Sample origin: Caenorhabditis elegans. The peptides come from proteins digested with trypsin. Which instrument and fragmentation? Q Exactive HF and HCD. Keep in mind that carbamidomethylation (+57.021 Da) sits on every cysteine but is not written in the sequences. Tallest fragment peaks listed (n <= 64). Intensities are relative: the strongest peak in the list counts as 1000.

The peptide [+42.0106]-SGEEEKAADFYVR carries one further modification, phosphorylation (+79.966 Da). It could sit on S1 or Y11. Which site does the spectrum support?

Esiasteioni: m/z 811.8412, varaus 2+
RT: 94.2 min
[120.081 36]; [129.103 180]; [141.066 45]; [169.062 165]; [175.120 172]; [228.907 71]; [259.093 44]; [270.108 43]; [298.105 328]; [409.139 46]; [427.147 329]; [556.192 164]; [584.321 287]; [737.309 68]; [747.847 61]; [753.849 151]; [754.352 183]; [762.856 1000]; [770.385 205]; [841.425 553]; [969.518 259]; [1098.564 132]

Site = S1; peptide = [+42.0106]-S[+79.9663]GEEEKAADFYVR. ion(s): y4+ at 584.321, y7+ at 841.425 and y8+ at 969.518 | fits: S1 | does not fit: Y11.

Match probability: 0.99
Explained peaks:
y1+ 175.120
y4+ 584.321
y6+ 770.385
y7+ 841.425
y8+ 969.518
y9+ 1098.564
b2-H3PO4+ 169.062
b3-H3PO4+ 298.105
b5-H3PO4+ 556.192
precursor-H3PO4++ 762.856
int(EE) 259.093
imm F 120.081